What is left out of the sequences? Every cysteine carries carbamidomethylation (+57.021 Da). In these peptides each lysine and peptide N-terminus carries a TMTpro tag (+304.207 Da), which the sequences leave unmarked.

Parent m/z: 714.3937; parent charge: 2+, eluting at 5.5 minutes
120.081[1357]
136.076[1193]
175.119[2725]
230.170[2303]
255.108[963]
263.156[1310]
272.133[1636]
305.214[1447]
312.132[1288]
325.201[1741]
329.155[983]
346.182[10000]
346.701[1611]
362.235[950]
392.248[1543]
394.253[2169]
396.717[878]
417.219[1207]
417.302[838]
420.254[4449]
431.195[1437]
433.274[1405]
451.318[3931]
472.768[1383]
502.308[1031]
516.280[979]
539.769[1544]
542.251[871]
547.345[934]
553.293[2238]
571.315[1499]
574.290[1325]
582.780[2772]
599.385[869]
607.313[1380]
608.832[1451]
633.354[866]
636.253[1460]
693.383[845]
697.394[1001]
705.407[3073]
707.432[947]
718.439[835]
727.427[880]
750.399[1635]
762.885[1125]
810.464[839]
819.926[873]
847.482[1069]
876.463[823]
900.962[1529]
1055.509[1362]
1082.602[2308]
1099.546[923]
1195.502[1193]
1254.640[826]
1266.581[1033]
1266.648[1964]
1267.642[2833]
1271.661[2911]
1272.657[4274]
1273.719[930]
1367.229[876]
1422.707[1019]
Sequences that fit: {"TSTIFLN(deam)GNR": "weak"}
Measured neutral mass: 1426.773 Da
What each peak is:
175.119  y1
346.182  y3
574.290  y5
707.432  b4
1082.602  b7
272.133  y2-NH3
329.155  y3-NH3
120.081  imm. F
305.214  intact tag

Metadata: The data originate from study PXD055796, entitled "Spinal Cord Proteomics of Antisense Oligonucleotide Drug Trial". The origin of the sample is Homo sapiens. Experimental condition: run type: fraction series; material: spinal cord tissue; extract: high-pH reversed-phase peptide fraction; fraction: 86. Enzyme used for proteolysis: trypsin. Instrument = Orbitrap Astral; fragmentation = HCD.